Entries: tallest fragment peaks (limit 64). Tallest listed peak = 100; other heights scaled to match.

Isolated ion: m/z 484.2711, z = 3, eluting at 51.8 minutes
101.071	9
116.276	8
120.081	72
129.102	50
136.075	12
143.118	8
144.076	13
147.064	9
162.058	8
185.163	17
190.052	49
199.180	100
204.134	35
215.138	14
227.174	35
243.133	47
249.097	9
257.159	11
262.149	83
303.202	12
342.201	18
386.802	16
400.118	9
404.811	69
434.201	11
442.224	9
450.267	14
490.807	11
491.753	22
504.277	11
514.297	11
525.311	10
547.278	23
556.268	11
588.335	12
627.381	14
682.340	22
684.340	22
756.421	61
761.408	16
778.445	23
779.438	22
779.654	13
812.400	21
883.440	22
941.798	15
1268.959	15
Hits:
1. LILEVAQHLGDSR (confidence 0.99)
Matched intensity: 34%; Order not shown by the fragments: G10-D11, S12-R13
Explained peaks:
* 199.18 = a2
* 262.15 = y2
* 227.17 = b2
* 547.28 = y5
* 491.75 = y9++
* 684.34 = y6
* 883.44 = y8
* 812.40 = y7
* 342.20 = internal-LEV
* 556.27 = y10++
* 434.20 = y4
* 442.22 = y8++
* 101.07 = immonium Q

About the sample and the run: The analysed material came from Paramecium tetraurelia. Proteins were proteolysed with trypsin. The instrument in this experiment was timsTOF Pro 2.